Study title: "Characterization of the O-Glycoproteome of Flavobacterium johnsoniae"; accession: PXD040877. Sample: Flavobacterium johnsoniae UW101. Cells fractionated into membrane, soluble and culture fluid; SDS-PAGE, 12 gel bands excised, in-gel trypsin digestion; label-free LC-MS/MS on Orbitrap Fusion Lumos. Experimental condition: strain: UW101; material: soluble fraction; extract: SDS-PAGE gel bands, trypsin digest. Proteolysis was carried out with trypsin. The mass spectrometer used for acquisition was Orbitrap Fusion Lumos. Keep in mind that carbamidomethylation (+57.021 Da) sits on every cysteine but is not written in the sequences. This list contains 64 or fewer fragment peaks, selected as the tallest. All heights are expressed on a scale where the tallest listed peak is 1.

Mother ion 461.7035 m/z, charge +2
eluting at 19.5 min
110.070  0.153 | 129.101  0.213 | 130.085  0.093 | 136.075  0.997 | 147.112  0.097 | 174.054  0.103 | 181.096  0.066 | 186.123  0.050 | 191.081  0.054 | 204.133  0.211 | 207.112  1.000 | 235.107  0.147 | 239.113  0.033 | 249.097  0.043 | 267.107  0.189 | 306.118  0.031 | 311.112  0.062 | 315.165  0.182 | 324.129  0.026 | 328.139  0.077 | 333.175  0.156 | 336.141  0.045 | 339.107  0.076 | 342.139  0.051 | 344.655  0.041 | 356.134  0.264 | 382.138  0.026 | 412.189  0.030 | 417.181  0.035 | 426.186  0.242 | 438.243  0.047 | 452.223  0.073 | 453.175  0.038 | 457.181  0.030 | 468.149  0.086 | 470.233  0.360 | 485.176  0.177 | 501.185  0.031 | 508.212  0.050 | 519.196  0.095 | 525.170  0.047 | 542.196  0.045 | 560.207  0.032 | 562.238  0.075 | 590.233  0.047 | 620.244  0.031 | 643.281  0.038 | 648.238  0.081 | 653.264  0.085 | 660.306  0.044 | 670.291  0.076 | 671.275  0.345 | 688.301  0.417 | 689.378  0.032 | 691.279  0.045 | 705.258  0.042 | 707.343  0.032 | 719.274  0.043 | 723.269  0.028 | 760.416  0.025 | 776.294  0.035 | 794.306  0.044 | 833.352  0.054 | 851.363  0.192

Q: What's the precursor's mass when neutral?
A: M = (m/z − 1.00728) × 2 = 921.392 Da.

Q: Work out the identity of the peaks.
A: 147.112 (y(1)), 204.133 (y(2)), 333.175 (y(3)), 470.233 (y(4)), 688.301 (y(5)), 344.655 (y(5)^2), 851.363 (y(6)), 426.186 (y(6)^2), 235.107 (b(2)), 453.175 (b(3)), 590.233 (b(4)), 719.274 (b(5)), 776.294 (b(6)), 129.101 (y(1)-H2O), 130.085 (y(1)-NH3), 186.123 (y(2)-H2O), 315.165 (y(3)-H2O), 452.223 (y(4)-H2O), 670.291 (y(5)-H2O), 671.275 (y(5)-NH3), 336.141 (y(5)-NH3^2), 833.352 (y(6)-H2O), 417.181 (y(6)-H2O^2), 207.112 (a(2)), 562.238 (a(4)), 691.279 (a(5)), 239.113 (HE-CO internal), 249.097 (HE-H2O internal), 267.107 (HE internal), 306.118 (HEG-H2O internal), 324.129 (HEG internal), 328.139 (W[+31.9898]H-CO internal), 356.134 (W[+31.9898]H internal), 382.138 (YW[+31.9898] internal), 485.176 (W[+31.9898]HE internal), 519.196 (YW[+31.9898]H internal), 542.196 (W[+31.9898]HEG internal), 648.238 (YW[+31.9898]HE internal), 110.070 (H immonium), 136.075 (Y immonium)

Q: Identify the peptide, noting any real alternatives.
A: AYW[+31.9898]HEGK (90%)

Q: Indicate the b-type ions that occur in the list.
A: b2, b3, b4, b5 and b6.

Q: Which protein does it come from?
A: Large ribosomal subunit protein bL32 (rpmF, A5FM90), residues 42 to 48.

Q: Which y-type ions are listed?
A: y1, y2, y3, y4, y5 and y6.

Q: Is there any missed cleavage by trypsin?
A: There are none.